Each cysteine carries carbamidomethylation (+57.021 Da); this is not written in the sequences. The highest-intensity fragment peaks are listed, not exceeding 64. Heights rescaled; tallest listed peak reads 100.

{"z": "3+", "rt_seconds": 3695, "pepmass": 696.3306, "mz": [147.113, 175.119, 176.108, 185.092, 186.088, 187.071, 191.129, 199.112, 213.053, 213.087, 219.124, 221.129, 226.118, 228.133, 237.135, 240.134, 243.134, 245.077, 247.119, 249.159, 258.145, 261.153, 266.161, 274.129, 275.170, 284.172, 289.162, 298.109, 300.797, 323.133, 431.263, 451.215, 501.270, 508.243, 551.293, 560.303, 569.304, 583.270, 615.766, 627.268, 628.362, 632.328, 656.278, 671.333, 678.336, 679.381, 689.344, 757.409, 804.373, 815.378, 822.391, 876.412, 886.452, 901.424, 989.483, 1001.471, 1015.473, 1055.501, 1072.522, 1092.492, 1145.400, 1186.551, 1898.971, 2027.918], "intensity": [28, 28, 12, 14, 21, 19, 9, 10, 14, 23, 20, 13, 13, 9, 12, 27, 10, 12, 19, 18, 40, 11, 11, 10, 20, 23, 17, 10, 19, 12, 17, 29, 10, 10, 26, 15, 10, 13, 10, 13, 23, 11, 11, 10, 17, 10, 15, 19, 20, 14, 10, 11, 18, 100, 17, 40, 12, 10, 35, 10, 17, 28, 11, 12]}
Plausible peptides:
- KELGSLEEDANPDEEGVQK, probability 0.99
Chemical formula: C86H139N23O37
Precursor mass error: -0.1 ppm
Cleavages seen: 13 of 18
Source protein: Protein canopy homolog 3 (Cnpy3, G3V828)
Residues: 331-349
Taxon: Rattus norvegicus
Measured neutral mass: 2085.970 Da
Annotation:
- y1, 147.11
- internal PD-CO, 185.09
- internal AN, 186.09
- internal DA, 187.07
- internal PD, 213.09
- internal VQ, 228.13
- b2-H2O, 240.13
- internal EL, 243.13
- internal ED, 245.08
- b2, 258.15
- y2, 275.17
- y4, 431.26
- y8++, 451.22
- y9++, 508.24
- y5, 560.30
- b6, 628.36
- y6-H2O, 671.33
- y6, 689.34
- b7, 757.41
- y7, 804.37
- b8, 886.45
- y8, 901.42
- b9, 1001.47
- y9, 1015.47
- b10-NH3, 1055.50
- b10, 1072.52
- b11, 1186.55

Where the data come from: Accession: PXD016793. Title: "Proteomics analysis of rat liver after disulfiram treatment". Species of origin: Rattus norvegicus. Experimental condition: strain: Sprague-Dawley; material: liver; treatment: disulfiram; dose: 100 mg/kg body weight; medium: standard diet; time: 12 weeks. Proteolysis was carried out with trypsin. Measured on Q Exactive (HCD).